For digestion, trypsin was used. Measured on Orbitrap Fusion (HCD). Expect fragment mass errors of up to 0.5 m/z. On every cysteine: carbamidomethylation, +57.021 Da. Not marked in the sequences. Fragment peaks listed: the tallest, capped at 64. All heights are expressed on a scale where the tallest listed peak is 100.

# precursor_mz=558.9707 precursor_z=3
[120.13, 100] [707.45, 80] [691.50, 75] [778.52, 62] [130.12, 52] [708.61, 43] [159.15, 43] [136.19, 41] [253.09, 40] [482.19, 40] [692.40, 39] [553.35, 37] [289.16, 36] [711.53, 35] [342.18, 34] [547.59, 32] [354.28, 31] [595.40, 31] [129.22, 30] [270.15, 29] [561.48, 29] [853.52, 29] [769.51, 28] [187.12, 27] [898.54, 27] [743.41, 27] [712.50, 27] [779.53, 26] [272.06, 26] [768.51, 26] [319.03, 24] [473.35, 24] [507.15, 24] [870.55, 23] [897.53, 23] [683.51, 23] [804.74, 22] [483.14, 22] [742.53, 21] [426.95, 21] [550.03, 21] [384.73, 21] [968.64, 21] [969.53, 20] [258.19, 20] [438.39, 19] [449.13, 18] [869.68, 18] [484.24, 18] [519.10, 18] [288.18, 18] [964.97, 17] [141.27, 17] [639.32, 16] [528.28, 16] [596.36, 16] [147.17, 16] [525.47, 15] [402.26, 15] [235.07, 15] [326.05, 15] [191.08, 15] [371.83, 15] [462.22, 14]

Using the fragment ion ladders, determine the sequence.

Neutral mass 1673.890 Da (precursor m/z 558.9707, 3+).

y series, read from the C-terminus, beginning at water plus a proton (19.018):
y1 147.17: +128.15 = K/Q
y3 289.16: +141.99 = a gap consistent with A + A
y4 402.26: +113.10 = L/I
y5 473.35: +71.09 = A
y7 707.45: +234.10 = a gap consistent with A + Y, or F + S, or H + P, or M(+15.99) + S
y8 778.52: +71.07 = A
Intact peptide (MH+) less the final y ion: 896.38 = an open gap

b ladder from the N-terminus, baseline proton = 1.007:
b2 270.15: +269.14 = a gap consistent with L/I + R
b4 438.39: +168.24 = a gap consistent with A + P
b5 525.47: +87.08 = S
b6 711.53: +186.06 = W
b7 768.51: +56.98 = G
b8 897.53: +129.02 = E
b9 968.64: +71.11 = A

What the steps support is <gap 269.14><gap 168.24>SWGEA<gap 234.10>AL<gap 141.99>(K/Q); they leave the rest open. Mass does not tell L from I, so L stands for either.

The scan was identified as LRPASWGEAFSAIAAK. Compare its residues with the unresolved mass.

The gap of 269.14 is LR, calculated 269.185.
The gap of 168.24 is PA, calculated 168.090.
The gap of 234.10 is FS, calculated 234.100.
The gap of 141.99 is AA, calculated 142.074.
Peptide mass: 1673.889 Da (calculated).

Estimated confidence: 0.99
Annotation:
120.13 imm. F
707.45 y7
778.52 y8
708.61 y7 isotope
159.15 imm. W
553.35 prec-H2O+++
289.16 y3
711.53 b6
354.28 y7++
129.22 y1-H2O
270.15 b2
779.53 y8 isotope
768.51 b7
473.35 y5
897.53 b8
384.73 b7++
968.64 b9
438.39 b4
449.13 b8++
147.17 y1
525.47 b5
402.26 y4